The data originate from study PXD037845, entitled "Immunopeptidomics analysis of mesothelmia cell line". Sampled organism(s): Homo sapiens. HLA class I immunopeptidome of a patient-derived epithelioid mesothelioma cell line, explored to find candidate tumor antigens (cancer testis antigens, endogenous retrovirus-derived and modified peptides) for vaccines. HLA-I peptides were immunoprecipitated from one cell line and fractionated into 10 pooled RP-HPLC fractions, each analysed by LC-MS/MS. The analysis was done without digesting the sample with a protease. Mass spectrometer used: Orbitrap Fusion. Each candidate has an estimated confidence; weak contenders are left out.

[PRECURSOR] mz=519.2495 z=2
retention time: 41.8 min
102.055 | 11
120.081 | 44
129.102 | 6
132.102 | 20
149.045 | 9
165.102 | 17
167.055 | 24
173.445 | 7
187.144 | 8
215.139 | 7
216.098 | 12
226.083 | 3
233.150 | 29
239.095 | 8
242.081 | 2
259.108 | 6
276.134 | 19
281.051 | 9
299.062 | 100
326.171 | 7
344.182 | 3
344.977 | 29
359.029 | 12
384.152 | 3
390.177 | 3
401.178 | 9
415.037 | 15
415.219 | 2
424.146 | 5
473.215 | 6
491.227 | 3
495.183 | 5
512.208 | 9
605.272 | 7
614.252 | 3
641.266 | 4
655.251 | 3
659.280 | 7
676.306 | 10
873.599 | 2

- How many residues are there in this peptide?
  Its length is 9 residues.

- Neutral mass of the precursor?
  Using (m/z − 1.00728) × 2, the mass is 1036.484 Da.

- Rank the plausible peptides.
  FQNTNAETL
ID confidence: 0.99
Other candidates: n/a

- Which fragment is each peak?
  y1 132.102
y2 233.150
b2 276.134
b3 390.177
b4 491.227
b5 605.272
b6 676.306
y2-H2O 215.139
y3-H2O 344.182
y4-H2O 415.219
b2-NH3 259.108
b4-H2O 473.215
b6-NH3 659.280
internal NTNA 401.178
imm(E) 102.055
imm(F) 120.081

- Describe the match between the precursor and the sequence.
  The calculated m/z comes out at 519.2485, for an error of +1.8 ppm.

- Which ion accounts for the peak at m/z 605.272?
  The ion b5 gives the peak at m/z 605.272; it corresponds to the first 5 residues (FQNTN), charge 1+.

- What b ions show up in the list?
  b2, b3, b4, b5 and b6.

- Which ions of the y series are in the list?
  y1 and y2.